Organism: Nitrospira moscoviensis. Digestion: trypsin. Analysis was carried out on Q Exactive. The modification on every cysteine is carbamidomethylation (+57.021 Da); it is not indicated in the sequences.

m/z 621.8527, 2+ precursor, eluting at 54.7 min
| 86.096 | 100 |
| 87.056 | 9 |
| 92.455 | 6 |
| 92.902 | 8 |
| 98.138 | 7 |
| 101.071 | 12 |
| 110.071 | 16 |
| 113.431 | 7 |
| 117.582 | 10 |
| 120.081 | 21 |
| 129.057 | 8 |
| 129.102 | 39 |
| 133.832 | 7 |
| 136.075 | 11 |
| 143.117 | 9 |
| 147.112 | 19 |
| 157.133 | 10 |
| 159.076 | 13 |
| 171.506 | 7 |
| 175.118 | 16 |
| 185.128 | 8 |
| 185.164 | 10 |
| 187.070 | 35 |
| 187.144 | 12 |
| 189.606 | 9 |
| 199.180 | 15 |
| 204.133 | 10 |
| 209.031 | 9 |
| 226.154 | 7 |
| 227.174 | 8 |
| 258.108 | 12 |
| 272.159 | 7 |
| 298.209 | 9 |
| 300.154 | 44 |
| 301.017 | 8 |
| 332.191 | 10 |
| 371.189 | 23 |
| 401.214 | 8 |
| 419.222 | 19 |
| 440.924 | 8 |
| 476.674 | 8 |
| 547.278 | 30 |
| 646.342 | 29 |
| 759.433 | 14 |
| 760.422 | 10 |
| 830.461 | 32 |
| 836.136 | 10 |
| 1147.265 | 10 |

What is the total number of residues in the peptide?
A total of 14 residues.

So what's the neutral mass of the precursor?
Take the m/z, subtract 1.00728, multiply what remains by 2, and you get 1241.691 Da.

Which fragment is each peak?
L/I immonium 86.10
y1-18 129.10
y1 147.11
int(IA-28) 157.13
a2 159.08
int(IA) 185.13
b2 187.07
int(LI-28) 199.18
y2 204.13
int(LI) 227.17
a3 272.16
int(LIA) 298.21
b3 300.15
y4 332.19
y5-18 401.21
y5 419.22
y7 547.28
y8 646.34
y9 759.43
y10 830.46

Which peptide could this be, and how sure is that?
GELIAIVGASGAGK 99%